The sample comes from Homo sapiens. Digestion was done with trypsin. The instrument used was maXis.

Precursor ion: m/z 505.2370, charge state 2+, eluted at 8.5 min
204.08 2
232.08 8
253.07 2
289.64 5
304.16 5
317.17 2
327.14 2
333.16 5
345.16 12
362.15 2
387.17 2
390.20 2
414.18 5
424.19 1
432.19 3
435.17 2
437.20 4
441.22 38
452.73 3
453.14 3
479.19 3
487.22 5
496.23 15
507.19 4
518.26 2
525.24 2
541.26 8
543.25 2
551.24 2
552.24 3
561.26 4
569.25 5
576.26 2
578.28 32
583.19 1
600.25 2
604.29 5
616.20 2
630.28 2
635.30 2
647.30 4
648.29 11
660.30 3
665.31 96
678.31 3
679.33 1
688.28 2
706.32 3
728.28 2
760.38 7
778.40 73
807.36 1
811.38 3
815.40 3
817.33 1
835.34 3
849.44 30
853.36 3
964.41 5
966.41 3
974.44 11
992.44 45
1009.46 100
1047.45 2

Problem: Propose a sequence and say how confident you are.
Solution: {"C(+57.02)ALSHHER": 0.99}

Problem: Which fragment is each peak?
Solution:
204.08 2 a2
232.08 8 b2
253.07 2 ?
289.64 5 y4++
304.16 5 y2
317.17 2 a3
327.14 2 b3-H2O
333.16 5 y5++
345.16 12 b3
362.15 2 ?
387.17 2 ?
390.20 2 ?
414.18 5 b4-H2O
424.19 1 y3-NH3
432.19 3 b4
435.17 2 ?
437.20 4 ?
441.22 38 y3
452.73 3 ?
453.14 3 ?
479.19 3 ?
487.22 5 ?
496.23 15 p-H2O++
507.19 4 ?
518.26 2 ?
525.24 2 ?
541.26 8 a5
543.25 2 ?
551.24 2 b5-H2O
552.24 3 ?
561.26 4 y4-NH3
569.25 5 b5
576.26 2 ?
578.28 32 y4
583.19 1 ?
600.25 2 ?
604.29 5 ?
616.20 2 ?
630.28 2 ?
635.30 2 ?
647.30 4 y5-H2O
648.29 11 y5-NH3
660.30 3 ?
665.31 96 y5
678.31 3 a6
679.33 1 ?
688.28 2 ?
706.32 3 b6
728.28 2 ?
760.38 7 y6-H2O
778.40 73 y6
807.36 1 ?
811.38 3 ?
815.40 3 ?
817.33 1 b7-H2O
835.34 3 b7
849.44 30 y7
853.36 3 ?
964.41 5 ?
966.41 3 ?
974.44 11 ?
992.44 45 ?
1009.46 100 p
1047.45 2 ?